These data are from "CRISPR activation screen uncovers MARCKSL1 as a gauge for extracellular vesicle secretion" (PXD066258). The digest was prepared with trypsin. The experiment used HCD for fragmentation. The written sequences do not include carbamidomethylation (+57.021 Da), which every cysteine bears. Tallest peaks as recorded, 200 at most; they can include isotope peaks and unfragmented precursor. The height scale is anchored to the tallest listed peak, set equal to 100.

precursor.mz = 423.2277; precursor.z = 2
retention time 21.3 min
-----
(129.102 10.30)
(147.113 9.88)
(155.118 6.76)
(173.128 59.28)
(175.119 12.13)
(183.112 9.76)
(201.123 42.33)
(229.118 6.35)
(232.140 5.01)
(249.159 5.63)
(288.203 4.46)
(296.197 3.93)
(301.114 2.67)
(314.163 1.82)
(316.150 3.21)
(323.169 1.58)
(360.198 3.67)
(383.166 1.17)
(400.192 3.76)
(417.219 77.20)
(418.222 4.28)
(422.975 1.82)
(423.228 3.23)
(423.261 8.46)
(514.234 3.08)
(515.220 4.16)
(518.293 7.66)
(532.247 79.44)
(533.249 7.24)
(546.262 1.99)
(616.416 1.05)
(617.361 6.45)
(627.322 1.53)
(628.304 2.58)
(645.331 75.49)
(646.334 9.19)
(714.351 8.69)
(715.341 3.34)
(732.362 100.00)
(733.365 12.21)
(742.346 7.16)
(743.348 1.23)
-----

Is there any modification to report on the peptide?
No, there is none to report.

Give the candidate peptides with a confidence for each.
LSLDGQGR (near certain, 99%)

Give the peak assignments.
173.128 is a2, 175.119 is y1, 183.112 is b2-H2O, 201.123 is b2, 229.118 is LD internal, 232.140 is y2, 296.197 is b3-H2O, 301.114 is DGQ internal, 314.163 is y6-H2O²⁺, 316.150 is SLD internal, 323.169 is y6²⁺, 360.198 is y3, 400.192 is y4-NH3, 417.219 is y4, 418.222 is y4+i, 423.228 is p²⁺, 514.234 is y5-H2O, 515.220 is y5-NH3, 532.247 is y5, 533.249 is y5+i, 627.322 is y6-H2O, 628.304 is y6-NH3, 645.331 is y6, 646.334 is y6+i, 714.351 is y7-H2O, 715.341 is y7-NH3, 732.362 is y7, 733.365 is y7+i

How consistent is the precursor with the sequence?
The mass error is +0.7 ppm, as the calculated m/z is 423.2274.

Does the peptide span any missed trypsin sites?
Count: 0.

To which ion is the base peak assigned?
m/z 732.362 = y7; the last 7 residues (SLDGQGR), charge 1+.